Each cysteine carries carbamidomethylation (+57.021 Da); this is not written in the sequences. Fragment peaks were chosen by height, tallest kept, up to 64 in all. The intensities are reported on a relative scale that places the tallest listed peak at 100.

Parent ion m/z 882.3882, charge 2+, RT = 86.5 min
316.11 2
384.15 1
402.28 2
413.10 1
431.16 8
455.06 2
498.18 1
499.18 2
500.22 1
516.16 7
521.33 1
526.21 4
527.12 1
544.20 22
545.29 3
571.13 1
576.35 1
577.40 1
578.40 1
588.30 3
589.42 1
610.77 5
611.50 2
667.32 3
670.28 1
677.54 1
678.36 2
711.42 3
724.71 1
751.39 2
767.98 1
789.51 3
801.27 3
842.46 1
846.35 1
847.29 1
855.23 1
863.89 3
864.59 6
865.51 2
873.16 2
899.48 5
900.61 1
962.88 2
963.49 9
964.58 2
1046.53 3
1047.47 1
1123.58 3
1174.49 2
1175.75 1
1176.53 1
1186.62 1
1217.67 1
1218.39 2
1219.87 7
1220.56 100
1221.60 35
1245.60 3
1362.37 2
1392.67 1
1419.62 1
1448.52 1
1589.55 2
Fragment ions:
ion	m/z
y4+	402.28
y5+ +W	588.30
y6+ +Y	751.39
y8+ +PD	963.49
y9+ +C	1123.58
y10+ +P	1220.56
y10++	610.77
y11++ +I	667.32
y13++ +ED	789.51
b4+	431.16
b5+ +I	544.20
b7+ +PC	801.27
b14+	1589.55
b5-H2O+	526.21
a5+	516.16
b5-H2O+ 13C	527.12
b5+ 13C	545.29
y5+ 13C	589.42
y8+ 13C	964.58
y10+ 13C	1221.60
Putative peptide: DAEDIPCPDYWGGLR, 99%
Matched intensity: 72%
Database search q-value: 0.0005
Source protein: Pyridoxamine 5'-phosphate oxidase (PDX3, P38075)
Location: 176-190
Measured neutral mass: 1762.762 Da
Order not shown by the fragments: D1-A2, E3-D4, P8-D9, G12-L14

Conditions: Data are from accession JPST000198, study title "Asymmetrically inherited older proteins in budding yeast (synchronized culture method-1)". The sample is from Saccharomyces cerevisiae. Sample conditions: material: daughter cells; treatment: alpha-factor synchronization; time: one cell cycle after G1 release; fraction: fraction 1. Enzymatic digestion was performed using trypsin. These spectra were measured on LTQ Orbitrap. Fragment tolerance: 0.5 m/z.